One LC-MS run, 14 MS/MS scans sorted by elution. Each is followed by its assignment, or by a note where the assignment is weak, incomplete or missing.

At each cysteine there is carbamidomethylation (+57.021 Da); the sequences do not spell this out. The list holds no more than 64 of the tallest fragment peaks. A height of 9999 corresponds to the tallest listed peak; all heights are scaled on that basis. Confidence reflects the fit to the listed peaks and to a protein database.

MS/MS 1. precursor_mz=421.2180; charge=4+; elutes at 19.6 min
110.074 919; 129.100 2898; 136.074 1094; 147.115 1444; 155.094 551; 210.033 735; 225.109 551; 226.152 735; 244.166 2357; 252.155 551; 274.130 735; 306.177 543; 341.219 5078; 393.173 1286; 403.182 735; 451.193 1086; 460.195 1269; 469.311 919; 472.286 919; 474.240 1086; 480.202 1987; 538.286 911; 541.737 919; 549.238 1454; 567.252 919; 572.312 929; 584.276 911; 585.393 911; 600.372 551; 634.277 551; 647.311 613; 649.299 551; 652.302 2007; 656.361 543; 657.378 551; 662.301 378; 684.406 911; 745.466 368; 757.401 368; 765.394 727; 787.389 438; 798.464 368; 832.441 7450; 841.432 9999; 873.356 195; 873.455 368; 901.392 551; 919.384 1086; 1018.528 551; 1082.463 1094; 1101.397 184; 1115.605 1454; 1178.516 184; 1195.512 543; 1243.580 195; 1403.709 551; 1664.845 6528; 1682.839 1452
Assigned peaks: 147.115 = y1, 919.384 = b7, 460.195 = b7++, 1082.463 = b8, 541.737 = b8++, 662.301 = b11++, 901.392 = b7-H2O, 451.193 = b7-H2O++, 841.432 = precursor++, 136.074 = imm. Y
Assignment: KEEDCKEYVAAVLK
Conf.: fairly confident, 90%
Other contenders: none
Explained intensity: 25%; Observed mass: 1680.843 Da; Stretches of unproven order: K1-E7, V9-A11, V12-L13

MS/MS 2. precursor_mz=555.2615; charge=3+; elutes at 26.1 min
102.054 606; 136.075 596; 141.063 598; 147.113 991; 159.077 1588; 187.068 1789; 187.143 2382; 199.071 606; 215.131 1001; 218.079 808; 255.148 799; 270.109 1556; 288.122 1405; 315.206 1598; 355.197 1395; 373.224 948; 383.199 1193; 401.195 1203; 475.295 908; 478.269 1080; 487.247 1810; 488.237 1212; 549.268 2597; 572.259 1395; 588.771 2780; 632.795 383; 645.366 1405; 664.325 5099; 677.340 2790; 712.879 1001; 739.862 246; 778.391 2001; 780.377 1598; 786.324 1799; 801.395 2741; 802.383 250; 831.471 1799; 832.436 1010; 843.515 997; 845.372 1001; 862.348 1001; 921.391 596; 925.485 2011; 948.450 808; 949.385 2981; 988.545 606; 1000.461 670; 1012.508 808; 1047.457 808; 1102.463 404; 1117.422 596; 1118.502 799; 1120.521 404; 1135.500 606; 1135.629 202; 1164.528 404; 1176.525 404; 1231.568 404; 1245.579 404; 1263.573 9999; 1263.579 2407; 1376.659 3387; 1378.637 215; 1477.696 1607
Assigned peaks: 147.113 = y1, 315.206 = y3, 478.269 = y4, 664.325 = y6, 801.395 = y7, 401.195 = y7++, 948.450 = y8, 1176.525 = y11, 588.771 = y11++, 1263.573 = y12, 1376.659 = y13, 1477.696 = y14, 187.068 = b2, 288.122 = b3, 488.237 = b5, 1000.461 = b10, 1245.579 = y12-H2O, 270.109 = b3-H2O, 383.199 = b4-H2O, 845.372 = b9-H2O, 159.077 = a2, 549.268 = precursor-H2O+++, 102.054 = imm. E, 136.075 = imm. Y
Assignment: GETISGGNFHGEYPAK
Conf.: confident, 99%
Other contenders: none
Explained intensity: 52%; Observed mass: 1662.763 Da; Stretches of unproven order: G1-E2, G6-N8, G11-E12, P14-A15

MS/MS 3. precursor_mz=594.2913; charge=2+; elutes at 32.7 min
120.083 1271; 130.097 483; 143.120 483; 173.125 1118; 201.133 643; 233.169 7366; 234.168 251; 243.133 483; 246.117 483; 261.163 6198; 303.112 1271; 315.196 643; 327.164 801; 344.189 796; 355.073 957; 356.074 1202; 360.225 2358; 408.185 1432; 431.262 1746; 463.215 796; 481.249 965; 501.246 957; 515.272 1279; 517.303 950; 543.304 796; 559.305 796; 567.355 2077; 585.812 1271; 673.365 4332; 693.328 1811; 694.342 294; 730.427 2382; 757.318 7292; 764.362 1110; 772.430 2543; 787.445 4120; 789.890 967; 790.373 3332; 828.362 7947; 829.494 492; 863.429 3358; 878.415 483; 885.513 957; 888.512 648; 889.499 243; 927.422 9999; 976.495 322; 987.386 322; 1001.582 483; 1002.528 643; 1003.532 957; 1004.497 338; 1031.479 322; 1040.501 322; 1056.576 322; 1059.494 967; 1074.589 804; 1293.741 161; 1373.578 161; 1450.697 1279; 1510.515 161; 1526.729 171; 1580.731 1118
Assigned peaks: 408.185 = y3, 757.318 = y6, 828.362 = y7, 927.422 = y8, 1040.501 = y9, 261.163 = b2, 360.225 = b3, 431.262 = b4, 344.189 = y3-CH4SO, 233.169 = a2, 120.083 = imm. F
Assignment: FIVAYGENM[+15.9949]K
Conf.: confident, 99%
Other contenders: none
Explained intensity: 46%; Observed mass: 1186.568 Da; Stretches of unproven order: Y5-E7, N8-K10

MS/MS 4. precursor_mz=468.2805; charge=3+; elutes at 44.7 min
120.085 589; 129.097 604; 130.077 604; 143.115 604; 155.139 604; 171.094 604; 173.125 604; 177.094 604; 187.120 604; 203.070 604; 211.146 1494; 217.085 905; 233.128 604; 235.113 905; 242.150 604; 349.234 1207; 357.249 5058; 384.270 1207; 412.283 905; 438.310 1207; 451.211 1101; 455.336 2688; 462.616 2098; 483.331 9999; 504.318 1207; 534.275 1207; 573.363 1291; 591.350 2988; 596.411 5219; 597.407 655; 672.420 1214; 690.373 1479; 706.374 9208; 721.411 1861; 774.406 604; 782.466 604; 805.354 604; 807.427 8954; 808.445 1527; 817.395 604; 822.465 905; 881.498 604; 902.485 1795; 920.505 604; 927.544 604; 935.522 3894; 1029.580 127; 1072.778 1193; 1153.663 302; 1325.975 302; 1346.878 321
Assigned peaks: 357.249 = y3, 504.318 = y4, 591.350 = y5, 706.374 = y6, 807.427 = y7, 920.505 = y8, 483.331 = b5, 596.411 = b6, 349.234 = b7++, 902.485 = y8-H2O, 881.498 = b9-H2O, 455.336 = a5, 211.146 = internal PL, 242.150 = internal AAV
Assignment: KIAAVLTDSFPLK
Conf.: confident, 99%
Other contenders: none
Explained intensity: 60%; Observed mass: 1401.820 Da; Stretches of unproven order: K1-V5, P11-K13

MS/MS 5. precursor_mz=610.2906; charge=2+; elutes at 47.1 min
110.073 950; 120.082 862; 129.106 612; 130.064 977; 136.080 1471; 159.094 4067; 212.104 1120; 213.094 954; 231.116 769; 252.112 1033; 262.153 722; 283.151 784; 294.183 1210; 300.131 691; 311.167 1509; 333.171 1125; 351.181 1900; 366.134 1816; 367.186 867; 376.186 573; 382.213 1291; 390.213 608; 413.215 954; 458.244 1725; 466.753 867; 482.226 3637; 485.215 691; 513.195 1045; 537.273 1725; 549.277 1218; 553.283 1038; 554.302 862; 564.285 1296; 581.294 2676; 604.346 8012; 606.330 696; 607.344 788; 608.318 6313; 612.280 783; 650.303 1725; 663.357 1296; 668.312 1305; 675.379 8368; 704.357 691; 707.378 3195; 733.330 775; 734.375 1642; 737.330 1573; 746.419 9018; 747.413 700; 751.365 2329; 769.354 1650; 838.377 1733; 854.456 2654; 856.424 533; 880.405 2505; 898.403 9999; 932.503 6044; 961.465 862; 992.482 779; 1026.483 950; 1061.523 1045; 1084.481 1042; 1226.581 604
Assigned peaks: 390.213 = y4, 537.273 = y5, 608.318 = y6, 707.378 = y7, 854.456 = y8, 366.134 = b3, 513.195 = b4, 120.082 = imm. F
Assignment: SDYFVAFSAGR
Conf.: fairly confident, 90%
Other contenders: none
Explained intensity: 15%; Observed mass: 1218.567 Da; Stretches of unproven order: S1-Y3, S8-R11
Looks chimeric with: HNVMVSTEWAAPNVFK [z=3] - 252.112 = b2, 294.183 = y2, 351.181 = b3, 604.346 = y5, 746.419 = y7, 932.503 = y8

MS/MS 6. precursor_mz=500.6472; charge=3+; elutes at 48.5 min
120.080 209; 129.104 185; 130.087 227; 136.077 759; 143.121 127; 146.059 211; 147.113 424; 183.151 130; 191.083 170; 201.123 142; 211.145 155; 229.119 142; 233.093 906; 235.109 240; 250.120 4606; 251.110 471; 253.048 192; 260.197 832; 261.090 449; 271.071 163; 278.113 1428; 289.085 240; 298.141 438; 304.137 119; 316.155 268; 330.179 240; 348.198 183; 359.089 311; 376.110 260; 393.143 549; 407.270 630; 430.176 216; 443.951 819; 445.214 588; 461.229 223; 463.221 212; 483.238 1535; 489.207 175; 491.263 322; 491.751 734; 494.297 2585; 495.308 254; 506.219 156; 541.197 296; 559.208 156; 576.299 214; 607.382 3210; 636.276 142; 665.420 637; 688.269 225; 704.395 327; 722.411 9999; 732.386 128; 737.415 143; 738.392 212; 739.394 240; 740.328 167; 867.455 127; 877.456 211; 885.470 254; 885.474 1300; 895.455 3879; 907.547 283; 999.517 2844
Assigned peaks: 147.113 = y1, 907.547 = y8, 665.420 = y12++, 129.104 = y1-H2O, 130.087 = y1-NH3
Assignment: GIPILVGLLDHPKK
Conf.: tentative, 60%
Other contenders: none
Observed mass: 1498.920 Da

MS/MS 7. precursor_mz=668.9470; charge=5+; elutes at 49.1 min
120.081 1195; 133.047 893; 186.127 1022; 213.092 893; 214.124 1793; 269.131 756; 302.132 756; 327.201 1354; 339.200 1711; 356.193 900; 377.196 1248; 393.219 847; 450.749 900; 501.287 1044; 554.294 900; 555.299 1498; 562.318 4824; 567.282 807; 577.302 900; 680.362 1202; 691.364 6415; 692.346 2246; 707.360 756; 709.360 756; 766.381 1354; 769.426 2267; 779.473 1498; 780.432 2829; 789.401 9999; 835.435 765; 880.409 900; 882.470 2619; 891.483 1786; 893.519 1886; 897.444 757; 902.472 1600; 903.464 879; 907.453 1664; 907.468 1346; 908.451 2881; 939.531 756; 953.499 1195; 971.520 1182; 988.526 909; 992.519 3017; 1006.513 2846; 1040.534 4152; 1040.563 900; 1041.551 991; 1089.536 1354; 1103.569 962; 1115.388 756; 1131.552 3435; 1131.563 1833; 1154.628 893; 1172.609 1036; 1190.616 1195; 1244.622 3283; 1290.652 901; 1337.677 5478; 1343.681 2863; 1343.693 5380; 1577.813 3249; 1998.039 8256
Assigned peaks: 562.318 = y6, 691.364 = y7, 891.483 = y9, 992.519 = y10, 1998.039 = y20, 971.520 = b9, 1131.552 = b10, 1244.622 = b11, 1343.693 = b12, 1040.534 = y21-NH3++, 882.470 = b8-H2O, 953.499 = b9-H2O, 120.081 = imm. F
Assignment: RISHFSATACLVPICSLHGAAVTTVEGIGSTK
Conf.: fairly confident, 90%
Other contenders: none
Explained intensity: 37%; Observed mass: 3339.699 Da; Stretches of unproven order: R1-A9, P13-V22, T24-V25, G27-K32

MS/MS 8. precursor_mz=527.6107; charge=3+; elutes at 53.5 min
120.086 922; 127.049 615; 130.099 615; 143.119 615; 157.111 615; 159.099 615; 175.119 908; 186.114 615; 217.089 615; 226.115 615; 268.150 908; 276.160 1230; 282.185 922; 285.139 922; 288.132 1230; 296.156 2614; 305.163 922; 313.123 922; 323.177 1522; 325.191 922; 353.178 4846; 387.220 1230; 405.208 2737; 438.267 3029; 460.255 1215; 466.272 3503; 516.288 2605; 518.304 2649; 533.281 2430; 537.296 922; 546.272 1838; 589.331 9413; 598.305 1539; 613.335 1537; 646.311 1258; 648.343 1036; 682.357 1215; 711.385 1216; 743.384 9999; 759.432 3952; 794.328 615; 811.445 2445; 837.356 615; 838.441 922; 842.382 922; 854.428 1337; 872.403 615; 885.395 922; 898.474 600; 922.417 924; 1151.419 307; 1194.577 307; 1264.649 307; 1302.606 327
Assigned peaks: 175.119 = y1, 460.255 = y4, 743.384 = y6, 533.281 = y9++, 516.288 = b5, 613.335 = b6, 838.441 = b8, 854.428 = y7-NH3, 288.132 = b3-H2O
Assignment: FSAPLPPQPWEGVR
Conf.: fairly confident, 90%
Other contenders: none
Explained intensity: 25%; Observed mass: 1579.810 Da; Stretches of unproven order: F1-L5, P7-Q8, P9-W10, E11-V13

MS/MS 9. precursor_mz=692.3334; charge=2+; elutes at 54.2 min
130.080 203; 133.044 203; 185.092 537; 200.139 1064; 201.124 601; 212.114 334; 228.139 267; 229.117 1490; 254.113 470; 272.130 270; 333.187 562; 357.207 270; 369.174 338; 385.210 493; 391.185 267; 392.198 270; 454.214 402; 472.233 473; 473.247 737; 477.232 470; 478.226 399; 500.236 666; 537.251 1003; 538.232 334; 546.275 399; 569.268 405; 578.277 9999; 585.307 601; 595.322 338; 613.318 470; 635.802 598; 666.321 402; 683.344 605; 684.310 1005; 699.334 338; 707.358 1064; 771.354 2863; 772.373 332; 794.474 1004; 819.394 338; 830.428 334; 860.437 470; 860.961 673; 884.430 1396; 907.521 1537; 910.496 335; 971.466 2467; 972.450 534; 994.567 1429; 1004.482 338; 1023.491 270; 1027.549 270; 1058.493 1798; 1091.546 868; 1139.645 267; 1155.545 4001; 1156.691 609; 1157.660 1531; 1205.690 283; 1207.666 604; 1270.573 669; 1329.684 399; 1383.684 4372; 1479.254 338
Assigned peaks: 333.187 = y2, 537.251 = y4, 684.310 = y5, 771.354 = y6, 884.430 = y7, 971.466 = y8, 1058.493 = y9, 1155.545 = y10, 578.277 = y10++, 1270.573 = y11, 635.802 = y11++, 229.117 = b2, 500.236 = b5, 613.318 = b6, 473.247 = y4-CH4SO, 477.232 = y8-H2O++, 1091.546 = y10-CH4SO, 546.275 = y10-CH4SO++, 569.268 = y10-H2O++, 201.124 = a2, 185.092 = internal PS, 385.210 = internal PSSL
Assignment: IDPSSLSFGM[+15.9949]WK
Conf.: confident, 99%
Other contenders: none
Explained intensity: 57%; Observed mass: 1382.652 Da; Stretches of unproven order: G9-M10, W11-K12

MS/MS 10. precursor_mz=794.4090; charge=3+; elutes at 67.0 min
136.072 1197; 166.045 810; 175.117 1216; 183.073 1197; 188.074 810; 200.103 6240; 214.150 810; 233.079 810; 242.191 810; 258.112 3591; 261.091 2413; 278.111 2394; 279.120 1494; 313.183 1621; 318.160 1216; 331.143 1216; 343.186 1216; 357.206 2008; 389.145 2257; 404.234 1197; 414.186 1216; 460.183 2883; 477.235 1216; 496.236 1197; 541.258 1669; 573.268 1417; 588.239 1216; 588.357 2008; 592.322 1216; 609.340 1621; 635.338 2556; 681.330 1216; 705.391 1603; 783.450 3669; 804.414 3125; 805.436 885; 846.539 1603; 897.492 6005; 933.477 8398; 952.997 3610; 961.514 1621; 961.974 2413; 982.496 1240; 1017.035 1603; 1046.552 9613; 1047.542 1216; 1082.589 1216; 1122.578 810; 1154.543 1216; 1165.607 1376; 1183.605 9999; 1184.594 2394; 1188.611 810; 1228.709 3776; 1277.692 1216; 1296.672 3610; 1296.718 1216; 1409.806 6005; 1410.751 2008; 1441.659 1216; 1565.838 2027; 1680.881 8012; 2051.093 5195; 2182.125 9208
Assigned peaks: 175.117 = y1, 1680.881 = y13, 897.492 = y14++, 961.514 = y16++, 2051.093 = y17, 1082.589 = y18++, 331.143 = b3, 460.183 = b4, 588.239 = b6, 952.997 = y16-NH3++, 1017.035 = y17-H2O++
Assignment: GCLEAGIKTEEEFQLLQIFR
Conf.: tentative, 60%
Other contenders: none
Observed mass: 2380.205 Da

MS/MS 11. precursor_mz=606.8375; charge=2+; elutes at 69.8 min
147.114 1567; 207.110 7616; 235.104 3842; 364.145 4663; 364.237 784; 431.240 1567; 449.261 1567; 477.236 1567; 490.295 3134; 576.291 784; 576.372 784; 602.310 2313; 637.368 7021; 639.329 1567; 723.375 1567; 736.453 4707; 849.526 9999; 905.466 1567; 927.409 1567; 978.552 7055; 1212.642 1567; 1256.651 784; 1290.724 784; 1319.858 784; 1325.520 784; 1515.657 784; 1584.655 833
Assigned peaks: 147.114 = y1, 637.368 = y5, 736.453 = y6, 849.526 = y7, 978.552 = y8, 235.104 = b2, 364.145 = b3, 477.236 = b4, 723.375 = b6, 207.110 = a2
Assignment: SFEIVFMVLK
Conf.: confident, 99%
Other contenders: none
Explained intensity: 69%; Observed mass: 1211.660 Da; Stretches of unproven order: S1-F2, M7-L9

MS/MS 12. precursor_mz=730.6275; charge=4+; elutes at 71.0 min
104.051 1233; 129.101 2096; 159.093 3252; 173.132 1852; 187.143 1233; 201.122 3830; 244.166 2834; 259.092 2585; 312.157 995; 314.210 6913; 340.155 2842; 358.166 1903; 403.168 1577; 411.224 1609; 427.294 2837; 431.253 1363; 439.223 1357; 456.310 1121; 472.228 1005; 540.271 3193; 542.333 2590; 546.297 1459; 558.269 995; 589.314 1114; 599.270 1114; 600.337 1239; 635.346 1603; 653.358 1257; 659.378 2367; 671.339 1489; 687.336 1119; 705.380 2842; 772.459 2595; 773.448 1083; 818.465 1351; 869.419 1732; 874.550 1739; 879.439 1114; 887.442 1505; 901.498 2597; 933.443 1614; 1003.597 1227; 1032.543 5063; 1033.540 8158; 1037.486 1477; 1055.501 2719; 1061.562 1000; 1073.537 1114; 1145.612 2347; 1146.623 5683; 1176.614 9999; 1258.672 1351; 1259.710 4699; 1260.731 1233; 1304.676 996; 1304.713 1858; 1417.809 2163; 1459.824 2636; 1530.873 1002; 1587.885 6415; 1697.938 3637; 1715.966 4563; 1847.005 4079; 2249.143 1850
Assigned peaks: 244.166 = y2, 542.333 = y5, 705.380 = y6, 818.465 = y7, 540.271 = y9++, 1176.614 = y10, 1304.713 = y11, 1417.809 = y12, 1530.873 = y13, 1587.885 = y14, 1715.966 = y15, 1847.005 = y16, 2249.143 = y19, 259.092 = b2, 358.166 = b3, 558.269 = b5, 887.442 = b8, 129.101 = y1-H2O, 1061.562 = y9-H2O, 1697.938 = y15-H2O, 340.155 = b3-H2O, 439.223 = b4-H2O, 653.358 = b6-H2O, 869.419 = b8-H2O, 1055.501 = b9-H2O, 314.210 = internal VTI, 104.051 = imm. M, 159.093 = imm. W
Assignment: EEVVTIDTWMQGLLKPTCLYGQLPK
Conf.: confident, 99%
Other contenders: none
Explained intensity: 51%; Observed mass: 2918.481 Da; Stretches of unproven order: V4-T5, D7-T8, T17-C18, G21-L23, P24-K25

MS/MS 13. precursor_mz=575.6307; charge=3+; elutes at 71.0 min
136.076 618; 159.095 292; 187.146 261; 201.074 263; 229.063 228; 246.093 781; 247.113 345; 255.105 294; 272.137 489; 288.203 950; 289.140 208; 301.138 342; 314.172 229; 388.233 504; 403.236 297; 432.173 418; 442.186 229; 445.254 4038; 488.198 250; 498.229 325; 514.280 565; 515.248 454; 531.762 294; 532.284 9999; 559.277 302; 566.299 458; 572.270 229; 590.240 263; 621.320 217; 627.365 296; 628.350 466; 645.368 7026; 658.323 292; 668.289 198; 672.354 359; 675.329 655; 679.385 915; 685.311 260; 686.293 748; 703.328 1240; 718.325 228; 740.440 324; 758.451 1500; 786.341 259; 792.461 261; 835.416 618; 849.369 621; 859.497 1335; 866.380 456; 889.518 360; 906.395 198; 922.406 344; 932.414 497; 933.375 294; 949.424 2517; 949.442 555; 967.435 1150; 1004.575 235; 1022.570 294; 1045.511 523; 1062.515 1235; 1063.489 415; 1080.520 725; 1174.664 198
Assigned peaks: 388.233 = y3, 445.254 = y4, 532.284 = y5, 645.368 = y6, 758.451 = y7, 859.497 = y8, 1022.570 = y9, 246.093 = b2, 432.173 = b3, 590.240 = b5, 703.328 = b6, 866.380 = b7, 967.435 = b8, 1080.520 = b9, 272.137 = y2-NH3, 514.280 = y5-H2O, 515.248 = y5-NH3, 627.365 = y6-H2O, 628.350 = y6-NH3, 740.440 = y7-H2O, 1174.664 = y11-H2O, 229.063 = b2-NH3, 685.311 = b6-H2O, 686.293 = b6-NH3, 849.369 = b7-NH3, 949.424 = b8-H2O, 1062.515 = b9-H2O, 1063.489 = b9-NH3, 675.329 = a6, 136.076 = imm. Y
Assignment: MNWTGLYTLLSGVNR
Conf.: confident, 99%
Other contenders: none
Explained intensity: 77%; Observed mass: 1723.870 Da; Stretches of unproven order: M1-N2, T4-G5, V13-R15

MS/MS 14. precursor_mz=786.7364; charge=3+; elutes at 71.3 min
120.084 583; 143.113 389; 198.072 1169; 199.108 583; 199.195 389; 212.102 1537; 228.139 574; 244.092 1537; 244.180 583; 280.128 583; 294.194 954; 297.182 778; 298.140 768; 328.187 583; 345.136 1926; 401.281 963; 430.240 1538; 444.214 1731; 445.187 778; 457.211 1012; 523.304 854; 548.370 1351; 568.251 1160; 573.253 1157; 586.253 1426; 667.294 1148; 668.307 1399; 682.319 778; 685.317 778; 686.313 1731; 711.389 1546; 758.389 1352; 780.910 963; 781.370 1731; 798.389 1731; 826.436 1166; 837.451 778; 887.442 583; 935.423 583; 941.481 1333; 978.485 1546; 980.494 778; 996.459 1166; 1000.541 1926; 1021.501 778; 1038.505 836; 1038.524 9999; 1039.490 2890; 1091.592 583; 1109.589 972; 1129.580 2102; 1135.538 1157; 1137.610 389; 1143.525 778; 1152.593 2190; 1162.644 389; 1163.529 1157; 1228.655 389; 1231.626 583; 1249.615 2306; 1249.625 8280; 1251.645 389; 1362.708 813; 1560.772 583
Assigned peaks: 401.281 = y3, 826.436 = y6, 941.481 = y7, 1038.524 = y8, 1249.625 = y10, 1362.708 = y11, 780.910 = y13++, 837.451 = y14++, 244.092 = b2, 586.253 = b5, 685.317 = b6, 798.389 = b7, 1109.589 = b10, 1021.501 = y8-NH3, 1135.538 = y9-NH3, 1231.626 = y10-H2O, 667.294 = b6-H2O, 781.370 = b7-NH3, 978.485 = b9-H2O, 1091.592 = b10-H2O, 199.108 = internal PT, 212.102 = internal PN, 328.187 = internal DVL
Assignment: ENVQDVLPTLPNPDDYFLLR
Conf.: confident, 98%
Other contenders: none
Explained intensity: 48%; Observed mass: 2357.187 Da; Stretches of unproven order: E1-N2, V3-D5, P8-T9, P11-N12, D15-F17, L18-R20

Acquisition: Cleavage enzyme: trypsin.